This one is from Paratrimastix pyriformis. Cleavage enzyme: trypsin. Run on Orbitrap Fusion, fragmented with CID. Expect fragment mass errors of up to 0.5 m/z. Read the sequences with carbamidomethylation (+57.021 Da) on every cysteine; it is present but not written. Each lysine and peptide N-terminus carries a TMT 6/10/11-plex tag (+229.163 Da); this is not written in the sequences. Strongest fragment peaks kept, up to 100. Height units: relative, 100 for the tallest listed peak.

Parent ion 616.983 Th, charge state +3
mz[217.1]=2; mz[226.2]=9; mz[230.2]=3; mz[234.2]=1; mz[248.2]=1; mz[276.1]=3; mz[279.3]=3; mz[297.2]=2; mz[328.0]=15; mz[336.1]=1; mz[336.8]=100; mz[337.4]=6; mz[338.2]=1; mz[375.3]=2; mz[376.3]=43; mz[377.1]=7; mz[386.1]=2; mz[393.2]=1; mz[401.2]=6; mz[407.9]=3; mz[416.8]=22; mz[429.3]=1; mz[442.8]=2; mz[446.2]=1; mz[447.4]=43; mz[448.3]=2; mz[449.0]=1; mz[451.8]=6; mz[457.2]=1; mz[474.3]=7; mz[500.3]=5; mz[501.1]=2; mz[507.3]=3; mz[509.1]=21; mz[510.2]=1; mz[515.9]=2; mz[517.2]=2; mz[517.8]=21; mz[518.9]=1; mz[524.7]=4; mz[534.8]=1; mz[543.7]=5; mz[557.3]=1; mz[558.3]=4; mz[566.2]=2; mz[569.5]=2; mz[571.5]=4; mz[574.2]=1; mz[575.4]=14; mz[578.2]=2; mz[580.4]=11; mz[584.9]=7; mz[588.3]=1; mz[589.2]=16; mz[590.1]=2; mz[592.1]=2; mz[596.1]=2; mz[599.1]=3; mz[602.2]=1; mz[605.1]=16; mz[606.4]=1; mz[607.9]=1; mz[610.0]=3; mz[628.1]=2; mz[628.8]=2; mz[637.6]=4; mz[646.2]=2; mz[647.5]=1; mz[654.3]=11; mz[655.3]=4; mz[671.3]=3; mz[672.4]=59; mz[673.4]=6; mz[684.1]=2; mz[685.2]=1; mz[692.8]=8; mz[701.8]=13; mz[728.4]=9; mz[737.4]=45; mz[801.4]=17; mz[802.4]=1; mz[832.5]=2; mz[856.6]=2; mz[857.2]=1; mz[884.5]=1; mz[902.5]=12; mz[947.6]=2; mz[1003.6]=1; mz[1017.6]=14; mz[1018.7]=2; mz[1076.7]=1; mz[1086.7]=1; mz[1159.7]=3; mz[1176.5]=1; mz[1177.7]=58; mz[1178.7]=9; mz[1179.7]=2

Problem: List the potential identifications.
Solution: YNFFTDCPQAK, confident

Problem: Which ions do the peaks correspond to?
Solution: y4++ (336.8), y1 (376.3), y1 M+1 (377.1), y5++ (416.8), y2 (447.4), y2 M+1 (448.3), b5++ (451.8), y6++ (474.3), b6-H2O++ (500.3), b2 (507.3), b6++ (509.1), y7-H2O++ (515.9), y7++ (524.7), y3-NH3 (558.3), y3 (575.4), b7-H2O++ (580.4), b7++ (589.2), b8-H2O++ (628.8), b3 (654.3), b3 M+1 (655.3), y4 (672.4), y4 M+1 (673.4), b9-H2O++ (692.8), b9++ (701.8), b10-H2O++ (728.4), b10++ (737.4), b4 (801.4), b4 M+1 (802.4), y5 (832.5), b5 (902.5), b6 (1017.6), b6 M+1 (1018.7), b7 (1177.7), b7 M+1 (1178.7)

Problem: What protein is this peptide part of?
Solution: T-complex protein 1 subunit eta (PAPYR_10108, A0ABQ8U6R9), residues 336 to 346.

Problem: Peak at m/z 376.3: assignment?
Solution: Identity of m/z 376.3: y1 - the last residue (K), charge 1+.